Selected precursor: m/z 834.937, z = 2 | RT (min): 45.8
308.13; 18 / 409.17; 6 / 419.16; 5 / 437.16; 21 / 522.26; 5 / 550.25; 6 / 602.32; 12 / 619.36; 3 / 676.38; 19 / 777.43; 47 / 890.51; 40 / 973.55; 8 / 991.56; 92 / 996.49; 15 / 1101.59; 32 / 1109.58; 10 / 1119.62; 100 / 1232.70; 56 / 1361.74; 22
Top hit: SGYELQTLTGW[Dioxidation]LLR
Confidence: 85%
PTMs: dioxidation on W11 | Formula: C75H117N19O24 | Monoisotopic mass: 1667.8519 Da | Intensity explained: 86% | Bonds covered: 8 of 13 | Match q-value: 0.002 | Order not shown by the fragments: S1-Y3, W11-R14
Fragment matches: b3 (308.13) | a4 (409.17) | b4-H2O (419.16) | b4 (437.16) | b5 (550.25) | y4 (619.36) | y5 (676.38) | y6 (777.43) | y7 (890.51) | y8-H2O (973.55) | y8 (991.56) | y9 (1119.62) | y10 (1232.70) | y11 (1361.74)

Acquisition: Sampled organism(s): Arabidopsis thaliana. Sample conditions: strain: Col-0; time: 2.5 weeks growth; medium: soil, 16 hour photoperiod. Digestion of the proteins employed trypsin. The instrument was Q Exactive.